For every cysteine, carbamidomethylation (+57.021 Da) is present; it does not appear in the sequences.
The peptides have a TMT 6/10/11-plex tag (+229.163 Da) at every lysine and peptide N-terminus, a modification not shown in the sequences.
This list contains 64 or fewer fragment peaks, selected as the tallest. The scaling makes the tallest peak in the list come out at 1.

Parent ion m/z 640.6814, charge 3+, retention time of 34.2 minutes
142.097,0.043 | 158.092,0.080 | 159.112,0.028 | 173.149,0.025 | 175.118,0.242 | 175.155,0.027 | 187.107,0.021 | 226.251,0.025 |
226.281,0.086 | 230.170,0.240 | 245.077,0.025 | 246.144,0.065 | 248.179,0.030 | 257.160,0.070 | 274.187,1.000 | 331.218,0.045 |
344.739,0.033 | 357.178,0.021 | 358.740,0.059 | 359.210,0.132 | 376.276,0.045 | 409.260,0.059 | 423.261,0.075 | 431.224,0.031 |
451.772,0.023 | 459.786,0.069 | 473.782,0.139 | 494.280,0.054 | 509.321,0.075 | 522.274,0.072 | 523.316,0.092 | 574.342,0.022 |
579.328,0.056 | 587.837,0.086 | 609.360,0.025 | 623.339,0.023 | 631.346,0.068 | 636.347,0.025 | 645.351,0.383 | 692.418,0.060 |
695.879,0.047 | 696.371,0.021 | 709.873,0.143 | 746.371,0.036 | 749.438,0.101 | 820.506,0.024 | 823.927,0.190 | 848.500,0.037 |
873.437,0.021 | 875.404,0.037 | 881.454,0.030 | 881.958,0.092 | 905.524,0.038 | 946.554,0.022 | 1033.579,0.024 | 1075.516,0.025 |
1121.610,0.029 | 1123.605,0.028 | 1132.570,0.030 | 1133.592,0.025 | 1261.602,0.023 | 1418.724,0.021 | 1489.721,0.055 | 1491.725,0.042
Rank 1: KEETVEDEIDVR - 0.99
Explained intensity: 63%
Observed mass: 1919.022 Da
Fragment matches:
274.187 → y2+
645.351 → b7++
175.118 → y1+
230.170 → cleaved tag
823.927 → b10++
709.873 → b8++
473.782 → b4++
523.316 → b5++
587.837 → b6++
158.092 → y1-NH3+
423.261 → b3++
257.160 → y2-NH3+
631.346 → y5+
358.740 → b2++
579.328 → b6-NH3++
875.404 → y7+
746.371 → y6+
636.347 → b7-H2O++
245.077 → internal ED
1075.516 → y9+
946.554 → b4+
1418.724 → b8+

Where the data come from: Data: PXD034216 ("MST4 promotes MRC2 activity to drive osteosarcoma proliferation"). The origin of the sample is Homo sapiens. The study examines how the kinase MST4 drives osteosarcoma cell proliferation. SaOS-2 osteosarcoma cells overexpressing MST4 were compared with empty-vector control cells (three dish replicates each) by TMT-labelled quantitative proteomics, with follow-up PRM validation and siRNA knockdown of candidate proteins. Sample conditions: strain: SaOS-2; material: osteosarcoma cells; tmt mix: MST4 overexpression and empty vector control, three replicates each. The sample was digested using trypsin. MS/MS on Orbitrap Fusion, fragmentation by HCD.